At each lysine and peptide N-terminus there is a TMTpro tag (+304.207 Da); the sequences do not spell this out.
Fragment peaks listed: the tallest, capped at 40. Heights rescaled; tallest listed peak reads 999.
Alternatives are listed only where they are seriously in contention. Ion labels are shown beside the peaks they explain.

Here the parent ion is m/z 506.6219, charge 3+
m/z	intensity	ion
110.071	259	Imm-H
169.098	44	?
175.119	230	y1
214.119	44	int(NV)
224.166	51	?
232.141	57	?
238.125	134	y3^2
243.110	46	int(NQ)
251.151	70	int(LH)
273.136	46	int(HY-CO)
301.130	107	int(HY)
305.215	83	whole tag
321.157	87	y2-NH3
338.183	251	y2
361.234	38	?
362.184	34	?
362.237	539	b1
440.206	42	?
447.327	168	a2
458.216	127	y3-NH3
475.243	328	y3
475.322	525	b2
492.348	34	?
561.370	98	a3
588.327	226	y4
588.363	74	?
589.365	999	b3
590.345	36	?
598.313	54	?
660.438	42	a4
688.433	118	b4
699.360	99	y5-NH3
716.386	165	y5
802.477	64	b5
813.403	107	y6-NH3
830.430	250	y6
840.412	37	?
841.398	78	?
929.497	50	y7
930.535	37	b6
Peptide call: GINVNQLHYR
Conf.: 99%
Lower-ranked matches: nothing close
Calculated mass: 1516.8435 Da; Intensity explained: 90%; Organism: Mus musculus; Precursor neutral mass: 1516.844 Da; Residues the ladder does not order: none

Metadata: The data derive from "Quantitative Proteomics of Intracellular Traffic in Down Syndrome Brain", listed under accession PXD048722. Sample from Mus musculus. Recorded for this sample: strain: Ts65Dn x B6C3F1 offspring; material: cerebral cortex synaptic fraction; extract: Triton-insoluble synaptic fraction. The sample was digested using trypsin. For these measurements the instrument was Orbitrap Fusion.